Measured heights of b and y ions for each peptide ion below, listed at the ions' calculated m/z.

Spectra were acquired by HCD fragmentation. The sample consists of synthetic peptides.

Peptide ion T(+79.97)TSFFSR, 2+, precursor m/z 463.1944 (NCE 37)
175.1190 16 y1
262.1510 26 y2
278.6476 1 y4++
409.2194 100 y3
556.2878 28 y4
643.3198 16 y5
744.3675 4 y6

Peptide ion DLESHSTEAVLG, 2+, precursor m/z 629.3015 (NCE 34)
189.1234 82 y2
229.1183 21 b2
288.1918 2 y3
358.1609 15 b3
450.1907 9 b8++
485.7093 10 b9++
582.2518 15 b5
669.2839 14 b6
770.3315 9 b7
899.3741 35 b8
970.4113 100 b9
1069.4796 41 b10

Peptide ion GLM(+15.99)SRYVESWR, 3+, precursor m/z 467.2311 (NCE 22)
171.1128 11 b2
281.1443 1 b5++
318.1482 2 b3
362.6760 2 b6++
412.2102 3 b7++
448.2303 12 y3
476.7315 2 b8++
498.2565 2 y7++
541.7725 24 y8++
561.2814 2 b5
577.2729 14 y4
615.2902 100 y9++
676.3413 2 y5
724.3447 3 b6
823.4131 1 b7

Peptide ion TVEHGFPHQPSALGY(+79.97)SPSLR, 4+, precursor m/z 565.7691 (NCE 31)
175.1190 13 y1
201.1234 31 b2
236.6475 44 y4++
280.1635 16 y5++
288.2030 14 y2
375.2350 35 y3
430.1891 18 y7++
453.2169 7 b8++
467.2249 6 b4
472.2878 100 y4
486.7311 6 y8++
517.2462 52 b9++
559.3198 57 y5
609.2885 31 b11++
644.8071 78 b12++
671.3148 16 b6
701.3491 27 b13++
729.8599 63 b14++
802.3495 33 y6
851.3747 20 b15++
859.3710 56 y7
905.4265 20 b8
1033.4850 42 b9

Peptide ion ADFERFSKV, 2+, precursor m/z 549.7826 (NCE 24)
118.0863 7 y1
187.0713 21 b2
246.1812 15 y2
333.2133 8 y3
334.1397 6 b3
456.7505 100 y7++
463.1823 3 b4
491.2431 57 b8++
514.2640 15 y8++
619.2834 9 b5
636.3828 9 y5
765.4254 15 y6
766.3519 19 b6
853.3839 70 b7
912.4938 16 y7
981.4789 18 b8
1027.5208 3 y8

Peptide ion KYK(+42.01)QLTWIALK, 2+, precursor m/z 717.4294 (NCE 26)
147.1128 61 y1
260.1969 71 y2
292.1656 24 b2
331.2340 83 y3
444.3181 22 y4
462.2711 28 b3
495.7740 22 b7++
552.3160 39 b8++
571.8502 20 y9++
587.8346 42 b9++
590.3297 9 b4
630.3973 25 y5
644.3766 8 b10++
653.3819 53 y10++
703.4138 23 b5
731.4450 39 y6
804.4614 27 b6
844.5291 35 y7
972.5877 61 y8
990.5407 57 b7
1103.6248 54 b8
1142.6932 70 y9
1174.6619 100 b9
1287.7460 52 b10
1305.7566 74 y10

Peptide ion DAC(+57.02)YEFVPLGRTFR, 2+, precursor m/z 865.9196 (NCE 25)
175.1190 6 y1
322.1874 1 y2
347.1020 5 b3
423.2350 2 y3
423.7509 2 y7++
473.2851 1 y8++
510.1653 1 b4
546.8193 12 y9++
611.3406 1 y10++
639.2079 5 b5
692.8723 4 y11++
772.8876 3 y12++
786.2763 7 b6
808.4061 100 y13++
846.4944 11 y7
885.3447 6 b7
945.5629 1 y8
1092.6312 2 y9
1221.6738 1 y10
1556.7202 4 b13

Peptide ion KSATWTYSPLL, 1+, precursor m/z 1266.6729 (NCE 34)
216.1343 5 b2
245.1860 7 y2
287.1714 13 b3
342.2387 52 y3
388.2191 19 b4
429.2708 21 y4
574.2984 49 b5
675.3461 42 b6
693.3818 3 y6
838.4094 57 b7
879.4611 15 y7
925.4414 100 b8
1022.4942 7 b9
1135.5782 20 b10

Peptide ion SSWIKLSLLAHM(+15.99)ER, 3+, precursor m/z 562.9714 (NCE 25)
294.6316 33 y4++
330.1501 33 y5++
361.1506 33 b3
386.6922 17 y6++
451.1969 17 y3
543.2922 33 y9++
588.2559 50 y4
607.3397 100 y10++
659.2930 50 y5
663.8818 67 y11++
756.9214 50 y12++
915.5298 17 b8

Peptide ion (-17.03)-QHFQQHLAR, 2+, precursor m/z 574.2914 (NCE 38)
175.1190 25 y1
246.1561 15 y2
249.0982 100 b2
359.2401 14 y3
395.1750 2 b6++
396.1666 21 b3
450.2459 3 y7++
496.2990 23 y4
524.2252 11 b4
624.3576 21 y5
652.2838 7 b5
752.4162 22 y6
789.3427 4 b6
899.4846 20 y7
902.4268 1 b7

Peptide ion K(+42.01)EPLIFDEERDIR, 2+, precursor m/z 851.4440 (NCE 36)
175.1190 18 y1
288.2030 100 y2
300.1554 17 b2
397.2082 5 b3
403.2299 4 y3
409.2118 6 y6++
510.2922 3 b4
559.3311 3 y4
623.3763 3 b5
688.3737 3 y5
701.8699 31 y11++
766.3912 3 y12++
817.4163 9 y6
932.4432 2 y7
1079.5116 4 y8
1192.5957 2 y9
1299.6580 2 b10
1402.7325 4 y11
1414.6849 30 b11